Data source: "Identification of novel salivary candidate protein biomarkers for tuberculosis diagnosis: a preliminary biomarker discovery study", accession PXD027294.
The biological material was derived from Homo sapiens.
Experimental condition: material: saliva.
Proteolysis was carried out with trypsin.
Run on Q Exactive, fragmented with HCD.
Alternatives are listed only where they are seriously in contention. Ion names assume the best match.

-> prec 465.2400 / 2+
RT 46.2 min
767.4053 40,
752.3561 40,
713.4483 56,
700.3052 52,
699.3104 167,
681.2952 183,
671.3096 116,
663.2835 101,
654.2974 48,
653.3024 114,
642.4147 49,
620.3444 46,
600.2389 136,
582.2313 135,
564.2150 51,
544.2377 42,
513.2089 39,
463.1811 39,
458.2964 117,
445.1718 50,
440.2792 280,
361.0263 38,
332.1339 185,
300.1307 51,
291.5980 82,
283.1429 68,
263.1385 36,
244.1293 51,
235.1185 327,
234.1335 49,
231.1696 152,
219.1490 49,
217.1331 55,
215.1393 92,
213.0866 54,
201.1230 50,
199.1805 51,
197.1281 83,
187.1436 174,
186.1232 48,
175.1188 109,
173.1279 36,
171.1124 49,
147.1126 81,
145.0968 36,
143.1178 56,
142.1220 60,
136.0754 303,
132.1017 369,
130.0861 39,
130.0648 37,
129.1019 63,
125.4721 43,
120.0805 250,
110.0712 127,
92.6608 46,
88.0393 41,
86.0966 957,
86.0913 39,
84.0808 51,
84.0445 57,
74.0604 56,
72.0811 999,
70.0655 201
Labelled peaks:
132.10 y1 +L
231.17 y2 +V
235.12 b2 +HP
513.21 b4 +DY
600.24 b5 +S
699.31 b6 +V
332.13 b3-H2O
582.23 b5-H2O
681.30 b6-H2O
671.31 a6
213.09 int. PD
463.18 int. PDYS
70.07 Imm-P
72.08 Imm-V
86.10 Imm-L/I
88.04 Imm-D
110.07 Imm-H
136.08 Imm-Y
Candidates, best first:
- HPDYSVVL (prob. 98%)
Elemental formula: C43H64N10O13
Precursor mass error: +0.0 ppm
Share of listed intensity explained: 59%
Bond coverage: 5 of 7
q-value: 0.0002
Neutral mass: 928.465 Da
Specificity: one end was not made by the enzyme
Order not shown by the fragments: H1-P2, D3-Y4